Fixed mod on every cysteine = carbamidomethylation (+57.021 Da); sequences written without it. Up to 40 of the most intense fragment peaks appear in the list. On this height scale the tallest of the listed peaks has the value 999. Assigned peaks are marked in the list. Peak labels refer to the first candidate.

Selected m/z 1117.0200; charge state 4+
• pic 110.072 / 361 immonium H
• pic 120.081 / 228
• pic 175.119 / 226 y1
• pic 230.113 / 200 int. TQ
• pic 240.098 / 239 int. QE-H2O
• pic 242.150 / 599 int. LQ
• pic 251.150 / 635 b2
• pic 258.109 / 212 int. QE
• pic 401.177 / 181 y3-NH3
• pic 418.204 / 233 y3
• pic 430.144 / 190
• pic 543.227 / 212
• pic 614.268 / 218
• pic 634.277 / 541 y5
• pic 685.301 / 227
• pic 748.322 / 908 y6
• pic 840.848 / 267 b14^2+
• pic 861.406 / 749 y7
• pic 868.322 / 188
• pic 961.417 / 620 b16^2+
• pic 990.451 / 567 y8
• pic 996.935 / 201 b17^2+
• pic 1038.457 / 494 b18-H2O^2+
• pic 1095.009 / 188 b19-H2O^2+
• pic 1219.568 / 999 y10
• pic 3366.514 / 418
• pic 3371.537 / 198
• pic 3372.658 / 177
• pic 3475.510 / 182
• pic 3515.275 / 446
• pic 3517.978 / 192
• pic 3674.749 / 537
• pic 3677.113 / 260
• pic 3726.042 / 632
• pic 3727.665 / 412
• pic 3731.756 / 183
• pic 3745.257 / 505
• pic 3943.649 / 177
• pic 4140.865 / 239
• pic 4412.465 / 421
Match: IHQMEENQHSTSEELQATLQELADLQ[Deamidated]QITQELNSENER
Match confidence: doubtful, 30%
Other candidates: IHQMEENQHSTSEELQATLQELADLQQ[Deamidated]ITQELNSENER, doubtful, 25%; IHQMEENQHSTSEELQATLQ[Deamidated]ELADLQQITQELNSENER, doubtful, 20%; IHQMEENQHSTSEELQATLQELADLQQITQELNSENER with an M+1 precursor, doubtful, 15%
Protein match: Cytospin-A (SPECC1L, Q69YQ0) | Residues: 400-437 | Organism: Homo sapiens | Observed mass: 4464.051 Da

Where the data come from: Material from Homo sapiens was analysed. Conditions of this sample: strain: primary human umbilical vein endothelial cells (HUVEC); material: cells; extract: nuclear protein fraction; treatment: untreated control; method: Q Exactive, data-dependent label-free. Enzyme used for proteolysis: trypsin. Peptide fragmentation: HCD.